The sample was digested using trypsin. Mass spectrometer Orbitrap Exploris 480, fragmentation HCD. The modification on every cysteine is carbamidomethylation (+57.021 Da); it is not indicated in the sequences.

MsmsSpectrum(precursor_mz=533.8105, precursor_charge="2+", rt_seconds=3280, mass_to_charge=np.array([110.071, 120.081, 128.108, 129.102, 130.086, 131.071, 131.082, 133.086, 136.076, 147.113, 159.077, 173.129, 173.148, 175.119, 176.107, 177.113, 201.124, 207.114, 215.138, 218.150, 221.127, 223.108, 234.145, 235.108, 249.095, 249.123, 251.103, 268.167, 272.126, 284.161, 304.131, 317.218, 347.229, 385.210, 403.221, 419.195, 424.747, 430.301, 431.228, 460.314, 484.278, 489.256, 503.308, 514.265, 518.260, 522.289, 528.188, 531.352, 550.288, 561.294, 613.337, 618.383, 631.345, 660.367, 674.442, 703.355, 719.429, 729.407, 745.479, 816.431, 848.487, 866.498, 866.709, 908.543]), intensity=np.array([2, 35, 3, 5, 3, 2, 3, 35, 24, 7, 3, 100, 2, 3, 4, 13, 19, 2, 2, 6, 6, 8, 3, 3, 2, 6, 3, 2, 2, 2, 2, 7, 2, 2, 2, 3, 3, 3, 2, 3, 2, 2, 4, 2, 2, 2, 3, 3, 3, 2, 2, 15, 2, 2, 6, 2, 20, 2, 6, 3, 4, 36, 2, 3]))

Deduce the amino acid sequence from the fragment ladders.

Precursor record: m/z 533.8105 | charge 2+ | neutral mass 1065.606 Da.

y ions: C-terminus first, starting mass water plus a proton (19.018):
y1 147.113: +128.095 = K
y2 218.150: +71.037 = A
y3 317.218: +99.068 = V
y4 430.301: +113.083 = L/I
y5 531.352: +101.051 = T
y6 618.383: +87.031 = S
y7 719.429: +101.046 = T
y8 866.498: +147.069 = F
End of the y ladder to MH+: 200.12 = a gap that fits L/I + S, or T + V (order open)

That gives [200.12]FTSTLVAK; these steps do not settle the rest. L stands for leucine or isoleucine, which have the same mass.

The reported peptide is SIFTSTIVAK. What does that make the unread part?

200.12 Da is SI, whose residues add up to 200.116.
Its calculated mass is 1065.607 Da, and the precursor gives 1065.606.

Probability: 0.99
Peaks accounted for: imm(F) (120.081), y1-H2O (129.102), y1-NH3 (130.086), y1 (147.113), a2 (173.129), b2 (201.124), TI internal (215.138), y2 (218.150), FT-CO internal (221.127), FT internal (249.123), y3 (317.218), TSTI internal (403.221), y8-H2O^2 (424.747), y4 (430.301), b4-H2O (431.228), b5-H2O (518.260), y5 (531.352), y6 (618.383), y7 (719.429), y8-H2O (848.487), y8 (866.498)